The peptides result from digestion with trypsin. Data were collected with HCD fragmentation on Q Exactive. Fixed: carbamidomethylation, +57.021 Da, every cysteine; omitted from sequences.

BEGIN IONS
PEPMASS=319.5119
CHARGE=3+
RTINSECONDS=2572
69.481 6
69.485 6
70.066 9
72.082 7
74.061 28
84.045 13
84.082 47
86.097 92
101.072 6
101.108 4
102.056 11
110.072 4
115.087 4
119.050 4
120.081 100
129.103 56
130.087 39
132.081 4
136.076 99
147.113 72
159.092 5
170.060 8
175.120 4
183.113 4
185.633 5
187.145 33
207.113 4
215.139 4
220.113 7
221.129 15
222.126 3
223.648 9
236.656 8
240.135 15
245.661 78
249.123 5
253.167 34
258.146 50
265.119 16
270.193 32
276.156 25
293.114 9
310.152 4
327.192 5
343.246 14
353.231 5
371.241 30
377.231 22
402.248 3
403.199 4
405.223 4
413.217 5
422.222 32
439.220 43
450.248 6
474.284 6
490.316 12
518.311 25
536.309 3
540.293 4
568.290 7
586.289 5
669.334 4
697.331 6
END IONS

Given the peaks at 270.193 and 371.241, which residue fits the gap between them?
A difference of 101.048 is observed; it matches threonine (T), residue mass 101.048.

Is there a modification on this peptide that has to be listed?
None to report.

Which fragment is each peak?
147.113 (y1), 74.061 (y1++), 276.156 (y2), 439.220 (y3), 220.113 (y3++), 586.289 (y4), 422.222 (y6++), 270.193 (b2), 371.241 (b3), 518.311 (b4), 129.103 (y1-H2O), 130.087 (y1-NH3), 258.146 (y2-H2O), 413.217 (y6-H2O++), 253.167 (b2-NH3), 353.231 (b3-H2O), 343.246 (a3), 490.316 (a4), 221.129 (TF-CO internal), 249.123 (TF internal), 265.119 (YE-CO internal), 293.114 (YE internal), 405.223 (RTF internal), 568.290 (RTFY internal), 84.045 (Imm-E-H2O), 84.082 (Imm-K-NH3), 86.097 (Imm-L/I), 101.108 (Imm-K), 102.056 (Imm-E), 120.081 (Imm-F), 136.076 (Imm-Y)

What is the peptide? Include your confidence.
LRTFYEK (99%)

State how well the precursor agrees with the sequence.
Compared with the calculated m/z (319.5115), the error amounts to +1.2 ppm.

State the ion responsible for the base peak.
That's Imm-F at m/z 120.081, in other words the immonium ion of phenylalanine.